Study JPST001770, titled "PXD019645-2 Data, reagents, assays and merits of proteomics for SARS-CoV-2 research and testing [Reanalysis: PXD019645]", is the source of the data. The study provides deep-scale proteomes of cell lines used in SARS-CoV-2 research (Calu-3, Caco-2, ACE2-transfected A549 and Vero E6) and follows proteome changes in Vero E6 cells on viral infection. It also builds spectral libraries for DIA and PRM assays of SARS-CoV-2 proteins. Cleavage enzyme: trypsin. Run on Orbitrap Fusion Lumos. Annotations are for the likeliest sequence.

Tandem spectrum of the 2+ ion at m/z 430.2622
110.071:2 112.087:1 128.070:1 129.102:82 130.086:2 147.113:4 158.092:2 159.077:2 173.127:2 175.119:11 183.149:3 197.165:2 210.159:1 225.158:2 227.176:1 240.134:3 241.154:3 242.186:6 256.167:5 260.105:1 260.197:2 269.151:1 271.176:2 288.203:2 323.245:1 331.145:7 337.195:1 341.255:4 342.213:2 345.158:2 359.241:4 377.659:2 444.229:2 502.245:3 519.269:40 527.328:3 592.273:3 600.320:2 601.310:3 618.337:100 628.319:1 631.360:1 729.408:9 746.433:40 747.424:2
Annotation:
* 175.119 = y1 +R
* 288.203 = y2 +L
* 359.241 = y3 +A
* 519.269 = y4 +C(cam)
* 618.337 = y5 +V
* 746.433 = y6 +K
* 242.186 = b2 +LK
* 341.255 = b3 +V
* 158.092 = y1-NH3
* 271.176 = y2-NH3
* 342.213 = y3-NH3
* 502.245 = y4-NH3
* 601.310 = y5-NH3
* 729.408 = y6-NH3
* 225.158 = b2-NH3
* 323.245 = b3-H2O
* 260.105 = VC(cam) internal
* 331.145 = VC(cam)A internal
* 345.158 = C(cam)AL internal
* 444.229 = VC(cam)AL internal
* 112.087 = immonium R-NH3
First choice: LKVC(cam)ALR [almost certain]
Formula: C37H70N12O9S | Mass error: -1.3 ppm | Share of listed intensity explained: 65% | Backbone bonds with an ion: 6 of 6 | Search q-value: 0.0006 | Stretches of unproven order: none